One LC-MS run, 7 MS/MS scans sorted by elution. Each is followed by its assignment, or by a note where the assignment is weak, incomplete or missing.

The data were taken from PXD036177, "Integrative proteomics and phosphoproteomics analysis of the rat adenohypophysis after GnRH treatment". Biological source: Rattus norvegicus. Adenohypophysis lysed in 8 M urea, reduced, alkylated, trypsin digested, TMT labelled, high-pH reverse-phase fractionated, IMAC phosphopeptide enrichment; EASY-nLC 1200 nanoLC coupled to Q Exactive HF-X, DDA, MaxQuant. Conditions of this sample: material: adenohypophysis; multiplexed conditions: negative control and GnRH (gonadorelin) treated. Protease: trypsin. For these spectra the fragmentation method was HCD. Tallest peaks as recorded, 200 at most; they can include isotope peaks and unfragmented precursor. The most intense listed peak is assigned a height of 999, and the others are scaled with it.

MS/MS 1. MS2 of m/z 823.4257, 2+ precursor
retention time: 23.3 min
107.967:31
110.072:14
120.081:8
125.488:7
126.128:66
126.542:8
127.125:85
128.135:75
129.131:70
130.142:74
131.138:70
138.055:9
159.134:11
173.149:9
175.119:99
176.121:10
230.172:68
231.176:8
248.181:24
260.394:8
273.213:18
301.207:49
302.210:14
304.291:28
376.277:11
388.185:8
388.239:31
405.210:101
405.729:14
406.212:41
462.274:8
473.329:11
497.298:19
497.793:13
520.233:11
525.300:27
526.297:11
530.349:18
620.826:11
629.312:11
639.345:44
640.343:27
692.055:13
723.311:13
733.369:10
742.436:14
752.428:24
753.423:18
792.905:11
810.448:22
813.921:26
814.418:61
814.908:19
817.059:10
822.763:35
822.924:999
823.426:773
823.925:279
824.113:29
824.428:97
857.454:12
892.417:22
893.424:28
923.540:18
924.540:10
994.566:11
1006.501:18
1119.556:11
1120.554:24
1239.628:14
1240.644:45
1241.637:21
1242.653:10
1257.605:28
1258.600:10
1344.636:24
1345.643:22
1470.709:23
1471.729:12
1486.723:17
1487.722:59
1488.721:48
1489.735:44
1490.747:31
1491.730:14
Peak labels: 110.072 = imm H; 126.128 = reporter ion; 127.125 = reporter ion; 128.135 = reporter ion; 129.131 = reporter ion; 130.142 = reporter ion; 131.138 = reporter ion; 175.119 = y1; 176.121 = y1 isotope; 230.172 = tag ion; 231.176 = tag ion isotope; 273.213 = a1; 301.207 = b1; 302.210 = b1 isotope; 388.185 = y3-NH3; 388.239 = b2; 405.210 = y3; 406.212 = y3 isotope; 497.298 = a3; 520.233 = y4; 525.300 = b3; 639.345 = b4; 640.343 = b4 isotope; 752.428 = b5; 813.921 = p-NH3++; 814.418 = p-NH3++ isotope; 892.417 = y8; 893.424 = y8 isotope; 1119.556 = y10; 1120.554 = y10 isotope; 1239.628 = b10
Peptide call: [+229.1629]-ASHNIGIAMDTER isolated at M+2
Assignment confidence: confident, 99%
Protein: Dihydrolipoamide acetyltransferase component of pyruvate dehydrogenase complex (Dbt, F7EMY8)
Residues: 340-352
Measured neutral mass: 1644.837 Da (M+2 peak)
Order taken from the database: G6-M9, T11-E12

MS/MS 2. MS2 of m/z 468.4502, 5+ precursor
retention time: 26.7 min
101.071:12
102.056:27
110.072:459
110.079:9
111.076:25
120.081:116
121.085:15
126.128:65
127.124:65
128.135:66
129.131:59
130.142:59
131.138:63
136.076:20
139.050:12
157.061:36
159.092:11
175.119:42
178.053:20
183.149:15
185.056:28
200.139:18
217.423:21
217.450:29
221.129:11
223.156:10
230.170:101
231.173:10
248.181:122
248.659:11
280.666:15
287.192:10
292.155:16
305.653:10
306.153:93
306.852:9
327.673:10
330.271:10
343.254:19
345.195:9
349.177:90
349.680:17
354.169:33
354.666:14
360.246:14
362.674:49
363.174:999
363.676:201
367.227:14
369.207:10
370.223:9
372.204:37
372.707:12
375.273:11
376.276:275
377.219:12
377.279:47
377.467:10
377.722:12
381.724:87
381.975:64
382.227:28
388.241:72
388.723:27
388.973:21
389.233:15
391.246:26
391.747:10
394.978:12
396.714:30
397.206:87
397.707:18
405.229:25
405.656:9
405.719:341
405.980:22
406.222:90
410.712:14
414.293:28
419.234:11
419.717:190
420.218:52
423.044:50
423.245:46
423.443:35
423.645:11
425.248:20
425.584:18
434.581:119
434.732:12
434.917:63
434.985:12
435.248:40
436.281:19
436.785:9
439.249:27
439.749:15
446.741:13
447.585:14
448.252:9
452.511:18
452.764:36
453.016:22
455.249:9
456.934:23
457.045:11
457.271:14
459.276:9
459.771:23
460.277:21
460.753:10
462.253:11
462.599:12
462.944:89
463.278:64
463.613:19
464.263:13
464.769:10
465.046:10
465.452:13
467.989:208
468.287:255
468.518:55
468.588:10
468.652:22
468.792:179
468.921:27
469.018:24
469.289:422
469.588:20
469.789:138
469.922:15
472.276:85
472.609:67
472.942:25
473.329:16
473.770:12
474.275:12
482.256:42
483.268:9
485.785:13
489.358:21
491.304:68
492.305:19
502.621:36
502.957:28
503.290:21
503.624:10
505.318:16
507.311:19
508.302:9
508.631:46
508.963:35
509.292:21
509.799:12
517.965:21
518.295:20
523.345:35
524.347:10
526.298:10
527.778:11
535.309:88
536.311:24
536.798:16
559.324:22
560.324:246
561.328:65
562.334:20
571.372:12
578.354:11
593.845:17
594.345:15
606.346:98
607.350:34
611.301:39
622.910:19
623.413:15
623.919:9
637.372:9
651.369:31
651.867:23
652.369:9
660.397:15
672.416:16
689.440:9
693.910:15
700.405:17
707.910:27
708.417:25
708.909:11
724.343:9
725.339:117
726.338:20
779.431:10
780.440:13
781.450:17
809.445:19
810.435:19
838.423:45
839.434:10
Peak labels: -
Peptide call: unidentified
Measured neutral mass: 2337.215 Da

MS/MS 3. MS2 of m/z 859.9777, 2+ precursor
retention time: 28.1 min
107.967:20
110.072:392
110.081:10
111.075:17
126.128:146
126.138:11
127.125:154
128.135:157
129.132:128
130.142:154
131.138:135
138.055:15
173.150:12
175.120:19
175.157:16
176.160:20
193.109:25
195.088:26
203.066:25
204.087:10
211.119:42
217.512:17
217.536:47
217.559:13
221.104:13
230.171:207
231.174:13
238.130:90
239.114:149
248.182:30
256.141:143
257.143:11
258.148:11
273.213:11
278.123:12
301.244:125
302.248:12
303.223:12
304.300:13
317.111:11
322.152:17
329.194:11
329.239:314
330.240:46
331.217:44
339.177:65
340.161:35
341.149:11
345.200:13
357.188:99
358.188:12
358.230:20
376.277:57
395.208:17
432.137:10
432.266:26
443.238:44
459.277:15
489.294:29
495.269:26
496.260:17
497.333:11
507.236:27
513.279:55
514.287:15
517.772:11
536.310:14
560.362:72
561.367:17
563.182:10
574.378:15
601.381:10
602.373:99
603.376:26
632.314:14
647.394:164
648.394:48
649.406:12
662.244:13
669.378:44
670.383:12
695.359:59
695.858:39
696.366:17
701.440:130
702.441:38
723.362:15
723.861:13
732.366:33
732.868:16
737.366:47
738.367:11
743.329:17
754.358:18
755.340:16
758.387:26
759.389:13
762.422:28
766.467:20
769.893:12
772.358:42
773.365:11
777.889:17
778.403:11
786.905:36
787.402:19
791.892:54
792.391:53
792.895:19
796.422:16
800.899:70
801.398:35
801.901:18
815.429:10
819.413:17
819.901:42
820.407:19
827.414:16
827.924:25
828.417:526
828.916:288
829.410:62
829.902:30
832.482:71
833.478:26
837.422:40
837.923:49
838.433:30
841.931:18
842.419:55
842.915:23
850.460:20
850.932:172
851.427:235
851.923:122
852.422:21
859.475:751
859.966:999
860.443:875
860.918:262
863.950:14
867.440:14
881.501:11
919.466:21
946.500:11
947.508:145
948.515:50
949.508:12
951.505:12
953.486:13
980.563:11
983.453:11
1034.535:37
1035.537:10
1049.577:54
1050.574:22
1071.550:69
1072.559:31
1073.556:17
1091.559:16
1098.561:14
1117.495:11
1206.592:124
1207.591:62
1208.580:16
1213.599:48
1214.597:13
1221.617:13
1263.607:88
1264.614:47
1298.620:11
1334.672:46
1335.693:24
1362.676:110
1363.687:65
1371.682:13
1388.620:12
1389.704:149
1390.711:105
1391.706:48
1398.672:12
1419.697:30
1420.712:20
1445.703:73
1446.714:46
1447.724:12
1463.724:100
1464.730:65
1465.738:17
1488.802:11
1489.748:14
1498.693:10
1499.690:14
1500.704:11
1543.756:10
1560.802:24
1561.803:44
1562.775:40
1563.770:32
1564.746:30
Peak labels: 126.128 = reporter ion; 127.125 = reporter ion; 128.135 = reporter ion; 129.132 = reporter ion; 130.142 = reporter ion; 131.138 = reporter ion; 230.171 = tag ion; 231.174 = tag ion isotope; 301.244 = a1; 302.248 = a1 isotope; 329.239 = b1; 330.240 = b1 isotope; 376.277 = y1; 497.333 = b3; 560.362 = y3; 561.367 = y3 isotope; 647.394 = y4; 648.394 = y4 isotope; 669.378 = b5; 670.383 = b5 isotope; 695.359 = y12++; 695.858 = y12++ isotope; 696.366 = y12++ 2nd isotope; 762.422 = y5; 859.475 = p++; 1049.577 = y8; 1050.574 = y8 isotope; 1071.550 = b9; 1072.559 = b9 isotope; 1073.556 = b9 2nd isotope; 1221.617 = y10; 1389.704 = y12; 1390.711 = y12 isotope; 1391.706 = y12 2nd isotope
Peptide call: [+229.1629]-VPAGDSSLDSPSK[+229.1629] isolated at M+1
Assignment confidence: confident, 99%
Measured neutral mass: 1717.941 Da (M+1 peak)
Order taken from the database: P2-A3, G4-D5, S6-L8, P11-S12

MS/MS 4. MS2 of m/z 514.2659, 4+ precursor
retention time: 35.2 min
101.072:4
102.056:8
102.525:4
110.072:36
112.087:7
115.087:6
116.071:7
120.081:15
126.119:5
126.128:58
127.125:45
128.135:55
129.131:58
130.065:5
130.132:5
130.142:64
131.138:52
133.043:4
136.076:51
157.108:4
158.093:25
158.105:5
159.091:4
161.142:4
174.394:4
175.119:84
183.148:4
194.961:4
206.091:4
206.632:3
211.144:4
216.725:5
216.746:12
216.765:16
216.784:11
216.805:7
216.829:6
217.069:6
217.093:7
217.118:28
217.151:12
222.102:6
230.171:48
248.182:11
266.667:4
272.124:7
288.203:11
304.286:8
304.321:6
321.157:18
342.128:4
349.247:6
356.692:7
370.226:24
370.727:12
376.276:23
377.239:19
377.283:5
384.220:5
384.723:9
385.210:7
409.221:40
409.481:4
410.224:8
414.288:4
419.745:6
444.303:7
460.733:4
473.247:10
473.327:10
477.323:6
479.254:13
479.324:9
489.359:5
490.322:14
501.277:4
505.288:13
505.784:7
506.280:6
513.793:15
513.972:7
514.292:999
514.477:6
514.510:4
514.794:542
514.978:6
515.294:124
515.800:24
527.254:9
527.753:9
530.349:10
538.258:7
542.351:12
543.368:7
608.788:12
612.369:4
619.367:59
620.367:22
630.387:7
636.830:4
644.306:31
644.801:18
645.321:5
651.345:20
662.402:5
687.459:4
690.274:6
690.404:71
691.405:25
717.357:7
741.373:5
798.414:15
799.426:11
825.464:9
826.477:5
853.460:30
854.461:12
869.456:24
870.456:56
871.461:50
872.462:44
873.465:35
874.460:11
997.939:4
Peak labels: 102.056 = imm E; 110.072 = imm H; 126.119 = reporter ion; 126.128 = reporter ion; 127.125 = reporter ion; 128.135 = reporter ion; 129.131 = reporter ion; 130.132 = reporter ion; 130.142 = reporter ion; 131.138 = reporter ion; 136.076 = imm Y; 159.091 = imm W; 230.171 = tag ion; 376.276 = y1; 377.283 = y1 isotope; 384.220 = b4++; 419.745 = b5++; 444.303 = b2; 490.322 = y2; 501.277 = b6++; 527.254 = y7++; 527.753 = y7++ isotope; 608.788 = y8++; 612.369 = b3-H2O; 619.367 = y3; 620.367 = y3 isotope; 630.387 = b3; 644.306 = y9++; 690.404 = y4; 691.405 = y4 isotope
Peptide call: [+229.1629]-LTWHAYPEDAENK[+229.1629], carrying a sodium ion in place of a proton (+21.982 Da) at an undetermined site
Assignment confidence: fairly confident, 90%
Protein: Cbx5 protein (Cbx5, B2RYU7)
Residues: 172-184
Measured neutral mass: 2053.034 Da

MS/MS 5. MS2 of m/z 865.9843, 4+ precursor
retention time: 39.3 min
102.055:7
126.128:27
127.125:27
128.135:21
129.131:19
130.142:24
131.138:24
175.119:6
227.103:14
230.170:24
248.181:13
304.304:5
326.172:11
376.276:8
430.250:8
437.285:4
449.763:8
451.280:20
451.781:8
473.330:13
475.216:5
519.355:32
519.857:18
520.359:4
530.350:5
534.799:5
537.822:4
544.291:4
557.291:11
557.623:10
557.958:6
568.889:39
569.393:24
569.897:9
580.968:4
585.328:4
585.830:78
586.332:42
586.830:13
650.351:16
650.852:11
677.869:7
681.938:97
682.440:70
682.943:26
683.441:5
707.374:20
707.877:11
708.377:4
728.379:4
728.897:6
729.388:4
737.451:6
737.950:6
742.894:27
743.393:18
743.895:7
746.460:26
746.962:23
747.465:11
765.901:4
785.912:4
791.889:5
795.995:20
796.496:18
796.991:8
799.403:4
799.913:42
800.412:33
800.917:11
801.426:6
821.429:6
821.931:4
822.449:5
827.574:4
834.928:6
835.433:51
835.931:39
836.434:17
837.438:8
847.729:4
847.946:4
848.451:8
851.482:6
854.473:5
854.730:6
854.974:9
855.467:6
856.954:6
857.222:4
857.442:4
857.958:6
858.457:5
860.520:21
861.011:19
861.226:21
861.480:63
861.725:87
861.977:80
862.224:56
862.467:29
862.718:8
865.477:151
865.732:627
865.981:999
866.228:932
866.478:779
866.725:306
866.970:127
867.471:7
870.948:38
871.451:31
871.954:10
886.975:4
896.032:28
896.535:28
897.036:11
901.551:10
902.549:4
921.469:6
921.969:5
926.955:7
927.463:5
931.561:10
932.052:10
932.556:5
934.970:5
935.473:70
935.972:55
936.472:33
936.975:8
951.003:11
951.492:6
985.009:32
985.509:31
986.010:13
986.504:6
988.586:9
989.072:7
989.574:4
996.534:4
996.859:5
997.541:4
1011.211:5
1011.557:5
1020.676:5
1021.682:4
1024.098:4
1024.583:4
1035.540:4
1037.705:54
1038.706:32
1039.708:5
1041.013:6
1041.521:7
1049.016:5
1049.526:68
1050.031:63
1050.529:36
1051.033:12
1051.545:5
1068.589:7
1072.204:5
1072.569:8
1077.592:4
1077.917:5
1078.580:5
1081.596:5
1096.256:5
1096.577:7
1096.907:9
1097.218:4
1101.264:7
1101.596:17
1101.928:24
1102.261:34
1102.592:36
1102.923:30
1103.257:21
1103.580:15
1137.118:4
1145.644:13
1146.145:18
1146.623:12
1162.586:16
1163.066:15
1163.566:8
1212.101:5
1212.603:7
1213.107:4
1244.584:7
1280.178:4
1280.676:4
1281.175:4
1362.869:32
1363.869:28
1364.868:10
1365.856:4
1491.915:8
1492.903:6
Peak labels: 102.055 = imm E; 126.128 = reporter ion; 127.125 = reporter ion; 128.135 = reporter ion; 129.131 = reporter ion; 130.142 = reporter ion; 131.138 = reporter ion; 227.103 = internal EP; 230.170 = tag ion; 326.172 = internal VEP; 376.276 = y1; 430.250 = b2; 451.280 = b4++; 451.781 = b4++ isotope; 473.330 = y2; 519.355 = y7++; 519.857 = y7++ isotope; 520.359 = y7++ 2nd isotope; 544.291 = b3; 568.889 = y8++; 569.393 = y8++ isotope; 569.897 = y8++ 2nd isotope; 585.830 = b7++; 586.332 = b7++ isotope; 586.830 = b7++ 2nd isotope; 650.351 = b8++; 650.852 = b8++ isotope; 681.938 = y10++; 682.440 = y10++ isotope; 682.943 = y10++ 2nd isotope; 683.441 = y10++ 3rd isotope; 707.374 = b9++; 707.877 = b9++ isotope; 708.377 = b9++ 2nd isotope; 737.451 = y11-H2O++; 737.950 = y11-NH3++; 742.894 = b10++; 743.393 = b10++ isotope; 743.895 = b10++ 2nd isotope; 746.460 = y11++; 746.962 = y11++ isotope; 747.465 = y11++ 2nd isotope; 795.995 = y12++; 796.496 = y12++ isotope; 799.913 = b11++; 800.412 = b11++ isotope; 800.917 = b11++ 2nd isotope; 827.574 = y5; 835.433 = b12++; 835.931 = b12++ isotope; 836.434 = b12++ 2nd isotope; 860.520 = y13++; 861.226 = p-H2O++++; 861.480 = p-NH3++++; 861.725 = p-NH3++++ isotope; 861.977 = p-NH3++++ 2nd isotope; 862.224 = p-NH3++++ 3rd isotope; 865.732 = p++++; 865.981 = p++++ isotope; 866.228 = p++++ 2nd isotope; 866.478 = p++++ 3rd isotope; 870.948 = b13++; 871.451 = b13++ isotope; 871.954 = b13++ 2nd isotope; 896.032 = y14++; 896.535 = y14++ isotope; 897.036 = y14++ 2nd isotope; 901.551 = b4; 902.549 = b4 isotope; 926.955 = b14-NH3++; 927.463 = b14-NH3++ isotope; 931.561 = y15++; 935.473 = b14++; 935.972 = b14++ isotope; 936.472 = b14++ 2nd isotope; 936.975 = b14++ 3rd isotope; 985.009 = b15++; 985.509 = b15++ isotope; 986.010 = b15++ 2nd isotope; 986.504 = b15++ 3rd isotope; 996.534 = b24+++; 1020.676 = y7-NH3; 1021.682 = y7-NH3 isotope; 1024.098 = y17++; 1037.705 = y7; 1038.706 = y7 isotope; 1039.708 = y7 2nd isotope; 1041.013 = b16-NH3++; 1041.521 = b16-NH3++ isotope; 1049.526 = b16++; 1050.031 = b16++ isotope; 1050.529 = b16++ 2nd isotope; 1051.033 = b16++ 3rd isotope; 1137.118 = y19-NH3++; 1145.644 = y19++; 1146.145 = y19++ isotope; 1162.586 = b18++; 1212.101 = b19++; 1212.603 = b19++ isotope; 1213.107 = b19++ 2nd isotope; 1280.178 = y22++; 1280.676 = y22++ isotope; 1281.175 = y22++ 2nd isotope; 1362.869 = y10; 1363.869 = y10 isotope; 1364.868 = y10 2nd isotope; 1491.915 = y11
Peptide call: [+229.1629]-AENK[+229.1629]PGDENANAAEVEPEVPLVVRPK[+229.1629] isolated at M+1
Assignment confidence: confident, 99%
Protein: G-protein coupled receptor-associated sorting protein 1 (Gprasp1, Q920R4)
Residues: 14-39
Measured neutral mass: 3459.908 Da (M+1 peak)
Order taken from the database: A1-E2, P5-D7, P17-E18, P20-L21, V22-R24

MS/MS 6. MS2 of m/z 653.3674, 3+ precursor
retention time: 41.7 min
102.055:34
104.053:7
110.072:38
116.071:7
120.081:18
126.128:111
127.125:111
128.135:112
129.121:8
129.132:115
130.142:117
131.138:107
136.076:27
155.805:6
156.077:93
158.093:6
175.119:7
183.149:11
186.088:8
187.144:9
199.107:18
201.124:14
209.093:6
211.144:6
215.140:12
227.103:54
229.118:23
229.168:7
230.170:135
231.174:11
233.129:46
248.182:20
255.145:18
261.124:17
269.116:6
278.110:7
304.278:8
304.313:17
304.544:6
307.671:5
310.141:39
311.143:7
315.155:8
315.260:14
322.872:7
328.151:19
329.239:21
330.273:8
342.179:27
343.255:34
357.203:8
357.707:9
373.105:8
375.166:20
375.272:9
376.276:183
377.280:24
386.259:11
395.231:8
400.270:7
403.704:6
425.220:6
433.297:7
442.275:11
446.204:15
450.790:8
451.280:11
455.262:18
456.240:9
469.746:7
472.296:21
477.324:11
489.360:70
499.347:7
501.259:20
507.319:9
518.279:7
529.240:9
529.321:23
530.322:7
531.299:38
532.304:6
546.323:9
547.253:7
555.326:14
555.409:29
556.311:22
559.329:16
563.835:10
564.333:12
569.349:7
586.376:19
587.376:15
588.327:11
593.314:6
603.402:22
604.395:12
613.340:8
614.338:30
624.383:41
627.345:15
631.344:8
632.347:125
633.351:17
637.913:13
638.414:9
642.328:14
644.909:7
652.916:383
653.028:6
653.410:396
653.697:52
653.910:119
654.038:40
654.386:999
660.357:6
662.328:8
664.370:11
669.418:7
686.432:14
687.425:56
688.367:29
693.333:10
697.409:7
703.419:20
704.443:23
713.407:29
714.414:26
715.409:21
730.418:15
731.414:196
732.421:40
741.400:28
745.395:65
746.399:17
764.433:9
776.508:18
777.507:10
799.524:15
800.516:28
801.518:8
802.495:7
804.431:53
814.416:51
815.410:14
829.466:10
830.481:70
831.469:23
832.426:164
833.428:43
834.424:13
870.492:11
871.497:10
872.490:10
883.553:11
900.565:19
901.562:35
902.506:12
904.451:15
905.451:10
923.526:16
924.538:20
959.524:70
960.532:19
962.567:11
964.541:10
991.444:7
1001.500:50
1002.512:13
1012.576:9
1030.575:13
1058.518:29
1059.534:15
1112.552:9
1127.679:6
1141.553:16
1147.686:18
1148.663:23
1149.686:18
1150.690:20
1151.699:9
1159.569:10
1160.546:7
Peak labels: 102.055 = imm E; 126.128 = reporter ion; 127.125 = reporter ion; 128.135 = reporter ion; 129.132 = reporter ion; 130.142 = reporter ion; 131.138 = reporter ion; 230.170 = tag ion; 231.174 = tag ion isotope; 310.141 = internal PET-H2O; 311.143 = internal PET-H2O isotope; 315.260 = a1; 328.151 = internal PET; 343.255 = b1; 376.276 = y1; 377.280 = y1 isotope; 400.270 = y5++; 442.275 = y6-NH3++; 450.790 = y6++; 472.296 = b2; 489.360 = y2; 555.326 = y8-NH3++; 559.329 = b3; 563.835 = y8++; 564.333 = y8++ isotope; 586.376 = y3-NH3; 603.402 = y3; 627.345 = y10-NH3++; 669.418 = y4-NH3; 688.367 = b4; 745.395 = b5; 746.399 = b5 isotope; 799.524 = y5; 804.431 = a6; 814.416 = b6-H2O; 832.426 = b6; 833.428 = b6 isotope; 834.424 = b6 2nd isotope; 900.565 = y6; 1058.518 = b8; 1141.553 = b9-H2O; 1159.569 = b9
Peptide call: [+229.1629]-LESEGSPETLT[-18.0106]NLK[+229.1629]
Assignment confidence: tentative, 40%
Close rivals: [+229.1629]-LESEGSPET[-18.0106]LTNLK[+229.1629] [doubtful, 35%]; other [doubtful, 25%]
The fragments leave the site open.
Measured neutral mass: 1957.080 Da

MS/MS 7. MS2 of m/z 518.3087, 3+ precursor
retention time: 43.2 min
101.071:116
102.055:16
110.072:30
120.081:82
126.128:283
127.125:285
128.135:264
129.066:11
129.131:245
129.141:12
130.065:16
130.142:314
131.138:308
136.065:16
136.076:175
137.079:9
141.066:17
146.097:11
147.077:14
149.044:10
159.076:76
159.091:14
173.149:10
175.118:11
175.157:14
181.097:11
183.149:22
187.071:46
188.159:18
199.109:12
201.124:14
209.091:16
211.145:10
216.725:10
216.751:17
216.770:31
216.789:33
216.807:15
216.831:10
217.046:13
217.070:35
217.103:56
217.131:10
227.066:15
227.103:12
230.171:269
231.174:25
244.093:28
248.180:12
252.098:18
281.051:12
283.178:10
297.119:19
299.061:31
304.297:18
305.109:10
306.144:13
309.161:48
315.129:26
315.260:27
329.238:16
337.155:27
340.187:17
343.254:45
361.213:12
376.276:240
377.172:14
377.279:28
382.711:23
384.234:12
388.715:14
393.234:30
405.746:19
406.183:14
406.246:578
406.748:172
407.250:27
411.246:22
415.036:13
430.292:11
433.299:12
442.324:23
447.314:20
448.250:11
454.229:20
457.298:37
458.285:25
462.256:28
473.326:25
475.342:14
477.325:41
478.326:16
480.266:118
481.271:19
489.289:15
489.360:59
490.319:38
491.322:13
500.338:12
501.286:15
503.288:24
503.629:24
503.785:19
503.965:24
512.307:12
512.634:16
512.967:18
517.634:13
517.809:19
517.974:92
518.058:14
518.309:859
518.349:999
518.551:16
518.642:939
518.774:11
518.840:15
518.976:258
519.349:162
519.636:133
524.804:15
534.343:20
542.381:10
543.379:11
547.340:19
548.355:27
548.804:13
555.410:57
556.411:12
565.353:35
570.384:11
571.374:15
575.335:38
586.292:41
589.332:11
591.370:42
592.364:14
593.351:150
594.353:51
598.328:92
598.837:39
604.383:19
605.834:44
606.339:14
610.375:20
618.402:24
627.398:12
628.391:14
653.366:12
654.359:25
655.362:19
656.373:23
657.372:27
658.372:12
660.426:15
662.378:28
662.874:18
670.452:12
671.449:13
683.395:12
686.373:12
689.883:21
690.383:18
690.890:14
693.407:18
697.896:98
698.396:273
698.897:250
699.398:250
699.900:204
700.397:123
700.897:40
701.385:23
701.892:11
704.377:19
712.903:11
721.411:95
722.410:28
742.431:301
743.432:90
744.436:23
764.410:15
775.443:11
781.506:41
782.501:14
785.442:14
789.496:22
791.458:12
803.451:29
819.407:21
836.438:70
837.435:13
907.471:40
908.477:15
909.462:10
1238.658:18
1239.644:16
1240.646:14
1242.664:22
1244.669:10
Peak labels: 101.071 = imm Q; 126.128 = reporter ion; 127.125 = reporter ion; 128.135 = reporter ion; 129.131 = reporter ion; 129.141 = reporter ion; 130.142 = reporter ion; 131.138 = reporter ion; 230.171 = tag ion; 231.174 = tag ion isotope; 315.260 = a1; 343.254 = b1; 376.276 = y1; 377.279 = y1 isotope; 457.298 = b2; 477.325 = y2; 478.326 = y2 isotope; 512.307 = p-H2O+++; 512.634 = p-NH3+++; 512.967 = p-NH3+++ isotope; 518.309 = p+++; 518.642 = p+++ isotope; 518.976 = p+++ 2nd isotope; 542.381 = a3; 548.355 = y3; 570.384 = b3; 605.834 = y9++; 606.339 = y9++ isotope; 610.375 = b4-NH3; 627.398 = b4; 764.410 = b5; 789.496 = y5
Peptide call: [+229.1629]-LNIGDLQATK[+229.1629] with a sodium ion in place of a proton (+21.982 Da) (unlocalised)
Assignment confidence: tentative, 40%
Close rivals: other [tentative, 60%]
Measured neutral mass: 1551.904 Da